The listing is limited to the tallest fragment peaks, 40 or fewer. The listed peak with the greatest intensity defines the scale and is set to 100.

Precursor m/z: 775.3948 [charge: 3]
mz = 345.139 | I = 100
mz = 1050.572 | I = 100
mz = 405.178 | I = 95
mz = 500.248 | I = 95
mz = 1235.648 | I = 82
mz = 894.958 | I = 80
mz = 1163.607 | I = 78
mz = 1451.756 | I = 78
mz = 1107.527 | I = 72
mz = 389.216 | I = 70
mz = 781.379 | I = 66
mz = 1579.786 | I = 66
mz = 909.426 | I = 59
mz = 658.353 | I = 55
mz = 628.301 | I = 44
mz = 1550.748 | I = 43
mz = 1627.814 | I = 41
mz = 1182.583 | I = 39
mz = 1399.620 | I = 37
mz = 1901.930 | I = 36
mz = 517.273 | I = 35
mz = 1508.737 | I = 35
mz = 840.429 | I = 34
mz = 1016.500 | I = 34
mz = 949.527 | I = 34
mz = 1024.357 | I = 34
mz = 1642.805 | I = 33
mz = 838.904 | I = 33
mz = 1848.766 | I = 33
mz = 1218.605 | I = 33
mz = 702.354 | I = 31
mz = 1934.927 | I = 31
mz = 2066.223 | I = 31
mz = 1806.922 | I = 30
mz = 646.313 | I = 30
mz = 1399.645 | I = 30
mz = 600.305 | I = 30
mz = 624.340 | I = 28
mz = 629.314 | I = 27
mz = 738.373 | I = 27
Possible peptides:
- QEFLQVSQEANTYRLQNQK (prob. 0.99)
Calculated monoisotopic mass: 2323.1557 Da
Precursor error: +3.0 ppm
Matched intensity: 49%
Bond coverage: 9 of 18
Species: Saccharomyces cerevisiae
Neutral mass: 2323.163 Da
Matched peaks: 389.22: y3+ | 517.27: y4+ | 949.53: y7+ | 1050.57: y8+ | 1235.65: y10+ | 1579.79: y13+ | 1806.92: y15+ | 405.18: b3+ | 646.31: b5+ | 738.37: y12-NH3++ | 894.96: y15-H2O++ | 500.25: b4-H2O+ | 628.30: b5-H2O+ | 838.90: b14-H2O++ | 1016.50: b17-H2O++ | 345.14: internal-SQE

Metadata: Biological source: Saccharomyces cerevisiae. Digestion: trypsin.